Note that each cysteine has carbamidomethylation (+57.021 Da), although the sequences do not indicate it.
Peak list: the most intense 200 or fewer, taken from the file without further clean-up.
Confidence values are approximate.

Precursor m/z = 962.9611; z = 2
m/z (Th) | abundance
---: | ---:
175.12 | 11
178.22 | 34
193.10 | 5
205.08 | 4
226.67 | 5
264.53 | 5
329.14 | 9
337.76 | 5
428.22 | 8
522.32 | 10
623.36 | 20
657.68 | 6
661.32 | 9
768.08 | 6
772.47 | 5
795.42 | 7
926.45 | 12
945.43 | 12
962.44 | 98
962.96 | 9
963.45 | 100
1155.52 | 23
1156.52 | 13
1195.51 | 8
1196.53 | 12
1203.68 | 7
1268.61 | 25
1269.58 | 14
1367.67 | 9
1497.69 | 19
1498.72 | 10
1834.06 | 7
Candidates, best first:
1) AGAEVNVLNDM(ox)GDTPLHR (90%)
Mods: oxidation on M11 | Chemical formula: C79H129N25O29S | Matched intensity: 18% | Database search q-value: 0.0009 | Species: Homo sapiens | Residues the ladder does not order: A1-E4, N6-M11, G12-D13, P15-H17
Matched peaks: y1 at 175.12; y4 at 522.32; y5 at 623.36; y7 at 795.42; y13 at 1497.69; b4 at 329.14; b5 at 428.22; p^2 at 962.96

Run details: In terms of species, the sample is from Homo sapiens. Conditions of this sample: material: retinal pigment epithelium, organelle-enriched fraction; clinical group: no AMD (Minnesota Grading System stage 1). The proteins underwent trypsin digestion. The instrument used was Orbitrap Fusion Lumos.